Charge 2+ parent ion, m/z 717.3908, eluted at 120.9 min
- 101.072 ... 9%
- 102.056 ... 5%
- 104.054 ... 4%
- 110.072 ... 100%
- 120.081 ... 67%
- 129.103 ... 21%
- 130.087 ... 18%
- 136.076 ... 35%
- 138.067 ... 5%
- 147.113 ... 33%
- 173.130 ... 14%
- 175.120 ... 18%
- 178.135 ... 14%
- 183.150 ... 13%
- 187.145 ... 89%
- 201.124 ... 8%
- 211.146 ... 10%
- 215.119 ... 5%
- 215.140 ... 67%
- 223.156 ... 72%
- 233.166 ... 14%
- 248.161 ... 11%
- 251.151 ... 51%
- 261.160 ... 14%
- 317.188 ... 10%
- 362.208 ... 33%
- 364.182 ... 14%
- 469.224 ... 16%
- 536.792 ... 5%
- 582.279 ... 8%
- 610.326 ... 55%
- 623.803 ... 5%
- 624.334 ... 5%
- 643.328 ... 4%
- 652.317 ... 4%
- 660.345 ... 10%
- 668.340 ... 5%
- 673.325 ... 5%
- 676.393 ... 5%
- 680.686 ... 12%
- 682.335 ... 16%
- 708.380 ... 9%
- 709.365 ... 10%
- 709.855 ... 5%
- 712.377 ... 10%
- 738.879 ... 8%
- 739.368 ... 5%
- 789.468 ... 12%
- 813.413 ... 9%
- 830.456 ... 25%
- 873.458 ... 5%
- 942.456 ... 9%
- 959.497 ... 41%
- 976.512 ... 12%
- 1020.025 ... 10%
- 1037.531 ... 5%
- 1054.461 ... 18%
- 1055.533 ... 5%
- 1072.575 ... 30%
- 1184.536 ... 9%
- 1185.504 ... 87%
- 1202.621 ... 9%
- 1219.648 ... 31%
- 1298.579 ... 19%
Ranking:
1) TLFLEAVRENNK 0.99
Mass error: -0.3 ppm; Protein match: Protein diaphanous homolog 2 (DIAPH2, O60879); Position in protein: 1000-1011; Organism: Homo sapiens; Precursor neutral mass: 1432.767 Da; Order not fixed by the main ion series: T1-L2, A6-V7, R8-N10
Labelled peaks: {"Imm-E": 102.056, "Imm-F": 120.081, "y1-H2O": 129.103, "y1-NH3": 130.087, "y1": 147.113, "a2": 187.145, "b2": 215.140, "y2": 261.160, "b3": 362.208, "y9++": 536.792, "y10++": 610.326, "y5": 660.345, "precursor-H2O++": 708.380, "y7": 830.456, "y8": 959.497, "y9": 1072.575, "y10-NH3": 1202.621, "y10": 1219.648}

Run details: Sample source (organism): Homo sapiens. Sample details: material: cells; extract: HLA class I bound peptides (immunoprecipitation); fraction: SCX fraction 3. Fragmentation mode: HCD.